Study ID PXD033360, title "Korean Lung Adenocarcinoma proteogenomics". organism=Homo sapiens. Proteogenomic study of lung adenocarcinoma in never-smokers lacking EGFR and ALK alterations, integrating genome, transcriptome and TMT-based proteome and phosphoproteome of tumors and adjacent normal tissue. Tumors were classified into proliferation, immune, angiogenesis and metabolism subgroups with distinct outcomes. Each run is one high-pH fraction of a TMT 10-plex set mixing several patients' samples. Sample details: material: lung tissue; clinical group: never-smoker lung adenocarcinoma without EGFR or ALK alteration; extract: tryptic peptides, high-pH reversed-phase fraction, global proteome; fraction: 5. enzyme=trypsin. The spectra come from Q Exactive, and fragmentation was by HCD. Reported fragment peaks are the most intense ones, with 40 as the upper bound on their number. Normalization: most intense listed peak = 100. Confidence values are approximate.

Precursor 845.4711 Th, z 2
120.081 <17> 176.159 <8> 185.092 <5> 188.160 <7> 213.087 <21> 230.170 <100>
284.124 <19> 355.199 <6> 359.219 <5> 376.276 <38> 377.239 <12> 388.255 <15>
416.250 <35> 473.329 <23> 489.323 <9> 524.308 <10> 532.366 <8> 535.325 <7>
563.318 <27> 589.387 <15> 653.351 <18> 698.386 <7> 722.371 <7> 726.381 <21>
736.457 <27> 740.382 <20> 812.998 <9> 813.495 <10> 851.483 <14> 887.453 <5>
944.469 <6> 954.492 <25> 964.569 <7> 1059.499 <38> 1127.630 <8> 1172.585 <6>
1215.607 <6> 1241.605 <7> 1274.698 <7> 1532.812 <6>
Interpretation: (+229.16)-WFYIDFGGVK(+229.16) (99%)
Modifications: a TMT 6/10/11-plex tag on the N-terminus and a TMT 6/10/11-plex tag on K10
Formula: C79[13C]8H122N14[15N]2O18
Monoisotopic mass: 1688.9332 Da
Explained intensity: 60%
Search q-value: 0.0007
Precursor neutral mass: 1688.928 Da
Residues whose order the peaks leave open: none
Fragment assignments:
376.276: y1
532.366: y3
589.387: y4
736.457: y5
851.483: y6
964.569: y7
1127.630: y8
1274.698: y9
416.250: b1
563.318: b2
726.381: b3
954.492: b5
1215.607: b8
388.255: a1
535.325: a2
698.386: a3
120.081: immonium F
230.170: tag ion